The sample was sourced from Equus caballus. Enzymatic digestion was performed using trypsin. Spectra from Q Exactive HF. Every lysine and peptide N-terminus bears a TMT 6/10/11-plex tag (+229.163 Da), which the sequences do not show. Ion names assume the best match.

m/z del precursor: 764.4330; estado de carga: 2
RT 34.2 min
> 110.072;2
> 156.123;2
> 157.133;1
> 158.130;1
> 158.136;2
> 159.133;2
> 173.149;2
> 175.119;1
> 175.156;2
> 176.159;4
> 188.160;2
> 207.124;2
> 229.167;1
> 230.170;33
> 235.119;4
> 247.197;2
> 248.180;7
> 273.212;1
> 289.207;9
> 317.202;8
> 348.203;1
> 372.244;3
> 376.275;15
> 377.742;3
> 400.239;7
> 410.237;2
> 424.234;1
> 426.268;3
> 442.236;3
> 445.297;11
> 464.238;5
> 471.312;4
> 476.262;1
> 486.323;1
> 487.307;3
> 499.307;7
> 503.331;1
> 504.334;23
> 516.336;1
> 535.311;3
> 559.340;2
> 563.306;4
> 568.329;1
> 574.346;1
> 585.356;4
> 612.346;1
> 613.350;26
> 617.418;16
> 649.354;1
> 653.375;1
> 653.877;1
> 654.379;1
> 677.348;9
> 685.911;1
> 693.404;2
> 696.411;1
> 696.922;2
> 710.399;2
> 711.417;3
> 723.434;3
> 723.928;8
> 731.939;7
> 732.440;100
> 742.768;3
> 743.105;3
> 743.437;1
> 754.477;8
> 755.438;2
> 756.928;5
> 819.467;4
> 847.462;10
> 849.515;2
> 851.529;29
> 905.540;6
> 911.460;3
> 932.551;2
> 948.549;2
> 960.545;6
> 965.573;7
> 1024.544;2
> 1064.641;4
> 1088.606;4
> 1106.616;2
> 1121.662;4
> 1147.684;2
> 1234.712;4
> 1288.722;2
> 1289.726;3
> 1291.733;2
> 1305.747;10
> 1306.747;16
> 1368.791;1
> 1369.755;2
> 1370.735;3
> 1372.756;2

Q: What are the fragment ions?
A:
mz,ion
110.07,immonium H
230.17,whole tag
289.21,a_1
317.20,b_1
348.20,internal PHI
376.28,y_1
377.74,y_4++
400.24,b_2-CH4SO
426.27,y_5++
464.24,b_2
476.26,internal PHIQ
486.32,y_2-H2O
487.31,y_2-NH3
499.31,b_3-CH4SO
504.33,y_2
535.31,a_3
563.31,b_3
613.35,b_4-CH4SO
617.42,y_3
649.35,a_4
677.35,b_4
710.40,b_5-CH4SO
732.44,p-CH4SO++
754.48,y_4
755.44,p-H2O++
847.46,b_6-CH4SO
851.53,y_5
911.46,b_6
948.55,y_6-NH3
960.55,b_7-CH4SO
965.57,y_6
1024.54,b_7
1064.64,y_7
1088.61,b_8-CH4SO
1147.68,y_8-CH4SO

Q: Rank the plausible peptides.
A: {"SM(ox)VNPHIQK": "confident, 99%"}